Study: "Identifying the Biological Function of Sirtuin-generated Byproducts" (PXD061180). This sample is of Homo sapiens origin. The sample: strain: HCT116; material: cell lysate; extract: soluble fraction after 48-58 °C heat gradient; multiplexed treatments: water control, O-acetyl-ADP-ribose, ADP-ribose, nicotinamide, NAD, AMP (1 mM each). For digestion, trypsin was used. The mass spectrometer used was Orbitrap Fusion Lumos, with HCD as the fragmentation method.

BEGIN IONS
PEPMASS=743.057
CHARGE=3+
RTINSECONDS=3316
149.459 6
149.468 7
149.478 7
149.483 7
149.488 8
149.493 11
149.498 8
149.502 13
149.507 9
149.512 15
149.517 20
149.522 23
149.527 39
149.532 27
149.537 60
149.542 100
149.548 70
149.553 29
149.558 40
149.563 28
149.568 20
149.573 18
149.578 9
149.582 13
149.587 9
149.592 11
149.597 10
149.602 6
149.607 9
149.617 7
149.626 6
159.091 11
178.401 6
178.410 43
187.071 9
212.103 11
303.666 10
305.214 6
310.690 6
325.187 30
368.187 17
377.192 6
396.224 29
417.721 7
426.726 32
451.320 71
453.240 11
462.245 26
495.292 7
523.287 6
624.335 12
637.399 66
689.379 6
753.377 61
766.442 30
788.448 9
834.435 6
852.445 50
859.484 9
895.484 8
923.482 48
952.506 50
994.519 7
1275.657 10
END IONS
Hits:
1. [+304.2071]-M[+15.9949]ATEVAAD[-18.0106]ALGEEWK[+304.2071] | 0.85
2. something unlisted | 0.15
Modified residues: a TMTpro tag on the N-terminus, oxidation on M1, dehydration on D8 and a TMTpro tag on K15; Formula: C86[13C]14H157N19[15N]4O31S; Calculated monoisotopic mass: 2226.1488 Da; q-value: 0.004; From protein: Small ribosomal subunit protein eS6 (RPS6, P62753); Organism: Homo sapiens; Observed mass: 2226.149 Da
What each peak is: 451.320 = y1; 637.399 = y2; 766.442 = y3; 895.484 = y4; 952.506 = y5; 523.287 = b2; 624.335 = b3; 753.377 = b4; 852.445 = b5; 923.482 = b6; 994.519 = b7; 1275.657 = b10; 310.690 = y2-NH3^2+; 689.379 = b4-CH4SO; 788.448 = b5-CH4SO; 834.435 = b5-H2O; 859.484 = b6-CH4SO; 495.292 = a2; 159.091 = immonium W; 305.214 = tag ion